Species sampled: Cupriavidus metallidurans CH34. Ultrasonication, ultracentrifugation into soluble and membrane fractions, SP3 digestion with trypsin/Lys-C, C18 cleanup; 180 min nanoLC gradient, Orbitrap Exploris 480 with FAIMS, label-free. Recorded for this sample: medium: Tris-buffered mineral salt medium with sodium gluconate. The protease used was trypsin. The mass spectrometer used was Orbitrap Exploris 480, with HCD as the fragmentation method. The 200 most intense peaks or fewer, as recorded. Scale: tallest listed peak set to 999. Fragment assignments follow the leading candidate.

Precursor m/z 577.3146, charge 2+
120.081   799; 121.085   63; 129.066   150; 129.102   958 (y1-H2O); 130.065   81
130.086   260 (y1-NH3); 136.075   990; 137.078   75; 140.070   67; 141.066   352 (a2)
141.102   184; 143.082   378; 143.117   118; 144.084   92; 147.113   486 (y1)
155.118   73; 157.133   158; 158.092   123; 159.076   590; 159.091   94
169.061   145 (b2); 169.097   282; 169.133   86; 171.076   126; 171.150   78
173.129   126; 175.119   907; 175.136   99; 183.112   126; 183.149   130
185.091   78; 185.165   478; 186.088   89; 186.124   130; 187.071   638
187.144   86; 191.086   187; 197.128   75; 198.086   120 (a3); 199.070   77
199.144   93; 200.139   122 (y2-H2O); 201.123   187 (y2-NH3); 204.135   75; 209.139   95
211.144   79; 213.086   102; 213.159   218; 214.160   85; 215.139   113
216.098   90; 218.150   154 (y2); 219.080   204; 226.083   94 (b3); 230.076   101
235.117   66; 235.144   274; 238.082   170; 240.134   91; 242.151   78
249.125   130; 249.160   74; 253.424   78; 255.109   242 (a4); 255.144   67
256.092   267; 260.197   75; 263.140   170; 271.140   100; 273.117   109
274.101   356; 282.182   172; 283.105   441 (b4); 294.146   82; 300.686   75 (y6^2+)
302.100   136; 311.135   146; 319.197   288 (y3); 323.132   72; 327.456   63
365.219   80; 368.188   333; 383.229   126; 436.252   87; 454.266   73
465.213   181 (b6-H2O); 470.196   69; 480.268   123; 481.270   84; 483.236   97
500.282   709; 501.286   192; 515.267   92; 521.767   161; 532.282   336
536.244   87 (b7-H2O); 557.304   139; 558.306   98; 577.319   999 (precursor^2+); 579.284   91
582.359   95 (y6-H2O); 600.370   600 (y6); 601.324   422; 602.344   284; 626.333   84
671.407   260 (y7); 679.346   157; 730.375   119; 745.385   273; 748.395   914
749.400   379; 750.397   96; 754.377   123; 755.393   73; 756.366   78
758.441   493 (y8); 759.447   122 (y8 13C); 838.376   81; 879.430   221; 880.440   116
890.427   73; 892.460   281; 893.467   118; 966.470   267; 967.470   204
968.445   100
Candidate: [Gln->pyro-Glu]-QGGGLSAPALTAK 99%
Modifications: cyclisation to pyroglutamate on the N-terminus
Cleavages seen: 9 of 12
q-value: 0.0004
Order taken from the database: Q1-G2, P8-L10